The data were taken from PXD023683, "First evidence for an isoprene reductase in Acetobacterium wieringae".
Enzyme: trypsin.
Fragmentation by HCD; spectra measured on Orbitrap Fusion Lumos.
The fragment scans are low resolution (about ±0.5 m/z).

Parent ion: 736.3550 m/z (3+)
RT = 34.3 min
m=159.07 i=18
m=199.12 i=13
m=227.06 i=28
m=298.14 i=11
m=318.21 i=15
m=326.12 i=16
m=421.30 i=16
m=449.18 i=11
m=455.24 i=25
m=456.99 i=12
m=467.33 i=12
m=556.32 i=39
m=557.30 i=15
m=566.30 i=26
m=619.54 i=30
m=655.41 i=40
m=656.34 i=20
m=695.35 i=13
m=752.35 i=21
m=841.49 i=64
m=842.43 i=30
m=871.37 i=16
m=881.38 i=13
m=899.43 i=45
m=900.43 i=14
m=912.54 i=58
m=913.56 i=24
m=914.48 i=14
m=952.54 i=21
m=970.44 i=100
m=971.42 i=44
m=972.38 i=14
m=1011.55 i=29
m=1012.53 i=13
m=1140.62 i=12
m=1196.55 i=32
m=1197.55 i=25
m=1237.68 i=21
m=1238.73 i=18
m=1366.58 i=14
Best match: EAEHVEGFAPEVAWVTHGGGK
Assignment confidence: 99%
Elemental formula: C99H143N27O31; Calculated monoisotopic mass: 2206.0443 Da; Error: -0.5 ppm; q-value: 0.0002; Precursor neutral mass: 2206.043 Da; Order not fixed by the main ion series: E1-H4, G18-K21
Peaks accounted for: y4 (318.21), y5 (455.24), y6 (556.32), y7 (655.41), y8 (841.49), y8 2+ (421.30), y9 (912.54), y9 2+ (456.99), y10 (1011.55), y11 (1140.62), y12 (1237.68), y12 2+ (619.54), b4 (467.33), b5 (566.30), b6 (695.35), b7 (752.35), b8 (899.43), b9 (970.44), b11 (1196.55), b13 (1366.58), b4-H2O (449.18), b8-H2O (881.38), b9-H2O (952.54), y17 2+ or a8 (871.37), imm. W (159.07), y6 M+1 (557.30), y7 M+1 (656.34), y8 M+1 (842.43), b8 M+1 (900.43), y9 M+1 (913.56), b9 M+1 (971.42), y10 M+1 (1012.53), b11 M+1 (1197.55), y12 M+1 (1238.73)